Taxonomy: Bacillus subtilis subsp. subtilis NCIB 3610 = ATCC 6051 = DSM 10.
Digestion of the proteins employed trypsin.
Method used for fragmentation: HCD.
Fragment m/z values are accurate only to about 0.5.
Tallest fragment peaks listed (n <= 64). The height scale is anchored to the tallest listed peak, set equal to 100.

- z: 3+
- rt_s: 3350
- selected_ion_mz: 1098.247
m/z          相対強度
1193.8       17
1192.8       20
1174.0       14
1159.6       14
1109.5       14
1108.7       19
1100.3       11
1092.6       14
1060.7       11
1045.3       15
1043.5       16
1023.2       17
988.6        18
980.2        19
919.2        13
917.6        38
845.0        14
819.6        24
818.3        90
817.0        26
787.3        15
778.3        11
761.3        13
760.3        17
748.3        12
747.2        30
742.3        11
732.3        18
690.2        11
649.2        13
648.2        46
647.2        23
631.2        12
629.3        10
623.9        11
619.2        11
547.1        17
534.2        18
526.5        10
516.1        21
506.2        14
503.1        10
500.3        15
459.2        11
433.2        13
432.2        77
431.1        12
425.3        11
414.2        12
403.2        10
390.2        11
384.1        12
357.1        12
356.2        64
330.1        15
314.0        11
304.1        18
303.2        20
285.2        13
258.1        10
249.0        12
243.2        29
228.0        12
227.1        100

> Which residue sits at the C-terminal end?
Lysine, K.

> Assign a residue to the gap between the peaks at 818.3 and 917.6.
Spacing 99.3 -> valine (V), residue mass 99.1.

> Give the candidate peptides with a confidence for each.
LLEFSGLMGELQTGKLDTISNQVAVTDERK
Assignment confidence: 99%

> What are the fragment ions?
227.1 → b2+
303.2 → y2+
356.2 → b3+
357.1 → b3+ isotope
414.2 → y3-H2O+
432.2 → y3+
433.2 → y3+ isotope
459.2 → y8++
503.1 → b4+
547.1 → y4+
623.9 → y11++
629.3 → b6-H2O+
631.2 → y5-NH3+
647.2 → b6+
648.2 → y5+
649.2 → y5+ isotope
742.3 → b7-H2O+
747.2 → y6+
748.3 → y6+ isotope
760.3 → b7+
818.3 → y7+
845.0 → y15++
917.6 → y8+
1045.3 → y9+
1060.7 → y29+++
1108.7 → y20++
1159.6 → y10+

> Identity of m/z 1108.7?
For m/z 1108.7, the assignment is y20++: the last 20 residues (LQTGKLDTISNQVAVTDERK), charge 2+.

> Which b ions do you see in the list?
b2, b3, b4, b6 and b7.

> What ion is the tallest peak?
That's b2+ at m/z 227.1, in other words the first 2 residues (LL), charge 1+.

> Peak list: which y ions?
y2, y3, y4, y5, y6, y7, y8, y9, y10, y11, y15, y20 and y29.